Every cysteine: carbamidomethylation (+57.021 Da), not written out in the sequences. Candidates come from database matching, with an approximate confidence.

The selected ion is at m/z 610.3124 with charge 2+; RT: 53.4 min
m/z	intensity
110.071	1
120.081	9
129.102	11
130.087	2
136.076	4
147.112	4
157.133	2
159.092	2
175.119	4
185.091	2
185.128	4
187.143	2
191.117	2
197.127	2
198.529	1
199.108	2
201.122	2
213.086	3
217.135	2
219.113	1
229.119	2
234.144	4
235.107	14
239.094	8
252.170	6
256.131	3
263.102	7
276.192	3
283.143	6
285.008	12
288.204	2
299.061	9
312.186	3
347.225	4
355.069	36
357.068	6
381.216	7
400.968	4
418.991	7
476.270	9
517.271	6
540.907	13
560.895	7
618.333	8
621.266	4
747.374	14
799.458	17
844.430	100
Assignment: DFLPEQMAIR
Confidence in the match: 98%
Theoretical neutral mass: 1218.6067 Da | Explained intensity: 43% | Residues the ladder does not order: D1-F2, Q6-A8
Matched peaks: 844.430 -> y7+; 747.374 -> y6+; 235.107 -> a2+; 120.081 -> imm(F); 618.333 -> y5+; 263.102 -> b2+; 175.119 -> y1+; 185.128 -> internal-AI; 157.133 -> internal-AI-CO; 288.204 -> y2+

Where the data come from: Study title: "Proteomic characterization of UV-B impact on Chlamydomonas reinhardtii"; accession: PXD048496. Sample origin: Chlamydomonas reinhardtii. Cells disrupted with glass beads; membrane-enriched pellet solubilized in SDS/Laemmli, stacked in NuPAGE gel, in-gel trypsin digestion; nanoLC-MS/MS on a C18 column with 120-min gradient, Q Exactive HF, label-free. The digesting enzyme was trypsin. Instrument | Q Exactive HF.